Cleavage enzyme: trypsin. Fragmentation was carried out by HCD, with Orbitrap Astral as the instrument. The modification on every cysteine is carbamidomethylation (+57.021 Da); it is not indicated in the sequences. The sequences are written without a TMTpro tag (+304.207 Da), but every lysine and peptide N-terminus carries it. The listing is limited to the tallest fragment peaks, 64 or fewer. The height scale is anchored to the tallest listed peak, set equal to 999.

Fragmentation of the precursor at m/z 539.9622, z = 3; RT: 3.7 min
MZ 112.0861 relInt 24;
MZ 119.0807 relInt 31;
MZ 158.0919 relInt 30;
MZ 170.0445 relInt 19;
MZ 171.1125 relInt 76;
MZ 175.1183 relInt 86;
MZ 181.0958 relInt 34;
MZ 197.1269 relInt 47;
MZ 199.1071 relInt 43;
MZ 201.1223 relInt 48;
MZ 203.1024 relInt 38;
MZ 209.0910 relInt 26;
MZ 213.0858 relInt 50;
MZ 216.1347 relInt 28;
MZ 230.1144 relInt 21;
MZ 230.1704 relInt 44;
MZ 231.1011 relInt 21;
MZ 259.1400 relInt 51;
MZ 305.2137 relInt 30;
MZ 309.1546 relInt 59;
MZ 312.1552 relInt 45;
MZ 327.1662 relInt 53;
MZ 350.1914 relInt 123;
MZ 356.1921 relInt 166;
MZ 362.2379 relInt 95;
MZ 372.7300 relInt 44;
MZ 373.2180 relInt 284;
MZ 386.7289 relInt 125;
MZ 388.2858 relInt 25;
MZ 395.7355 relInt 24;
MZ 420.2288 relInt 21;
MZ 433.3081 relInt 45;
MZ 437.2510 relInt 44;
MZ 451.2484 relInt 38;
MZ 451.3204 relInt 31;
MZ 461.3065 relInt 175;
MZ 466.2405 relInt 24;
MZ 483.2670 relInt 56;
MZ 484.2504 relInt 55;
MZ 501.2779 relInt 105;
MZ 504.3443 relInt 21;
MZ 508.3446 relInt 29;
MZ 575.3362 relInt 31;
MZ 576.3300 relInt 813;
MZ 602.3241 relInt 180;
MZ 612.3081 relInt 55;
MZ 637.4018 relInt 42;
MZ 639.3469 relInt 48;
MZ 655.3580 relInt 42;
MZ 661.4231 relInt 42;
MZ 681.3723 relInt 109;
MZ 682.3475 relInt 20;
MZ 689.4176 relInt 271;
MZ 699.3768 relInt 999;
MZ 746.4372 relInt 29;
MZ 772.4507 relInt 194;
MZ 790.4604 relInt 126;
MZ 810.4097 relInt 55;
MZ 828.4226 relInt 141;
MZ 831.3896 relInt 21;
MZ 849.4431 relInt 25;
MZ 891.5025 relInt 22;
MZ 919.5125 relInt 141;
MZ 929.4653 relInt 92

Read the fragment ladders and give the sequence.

The precursor is at m/z 539.9622, its charge is 3+, and its neutral mass is 1616.865 Da.

y-ion ladder, read starting at the C-terminus, from H2O plus a proton (19.018):
y1 175.1183: +156.1005 = R
y3 373.2180: +198.0997 = perhaps P + T (order unknown)
y4 501.2779: +128.0599 = Q
y5 602.3241: +101.0462 = T
y6 699.3768: +97.0527 = P
y7 828.4226: +129.0458 = E
y8 929.4653: +101.0427 = T
How far from the last y ion to MH+? 688.41 = a gap, left open

The b ions, taken from the N-terminus, build up from a proton (1.007):
b1 362.2379: +361.2306 = G with the terminal +304.21
b2 461.3065: +99.0686 = V
b3 576.3300: +115.0235 = D
b4 689.4176: +113.0876 = L/I
b5 790.4604: +101.0428 = T
b6 919.5125: +129.0521 = E

Combined: GVDLTEPTQ{198.0997}R. These steps give only the mass of each gap. Leu and Ile weigh the same, so both are written L.

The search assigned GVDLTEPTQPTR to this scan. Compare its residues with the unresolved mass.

Gap 198.0997 -> PT (198.100)
Whole peptide: calculated 1616.869 Da, measured 1616.865.

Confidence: 0.99
Explained peaks: 175.1183: y1+ | 373.2180: y3+ | 501.2779: y4+ | 602.3241: y5+ | 699.3768: y6+ | 350.1914: y6++ | 828.4226: y7+ | 929.4653: y8+ | 362.2379: b1+ | 461.3065: b2+ | 576.3300: b3+ | 689.4176: b4+ | 790.4604: b5+ | 919.5125: b6+ | 158.0919: y1-NH3+ | 259.1400: y2-NH3+ | 356.1921: y3-NH3+ | 483.2670: y4-H2O+ | 484.2504: y4-NH3+ | 681.3723: y6-H2O+ | 682.3475: y6-NH3+ | 810.4097: y7-H2O+ | 772.4507: b5-H2O+ | 433.3081: a2+ | 661.4231: a4+ | 891.5025: a6+ | 171.1125: internal PT-CO | 181.0958: internal PT-H2O | 199.1071: internal PT | 230.1144: internal TQ | 309.1546: internal PTQ-H2O | 327.1662: internal PTQ | 112.0861: imm. R-NH3 | 305.2137: whole tag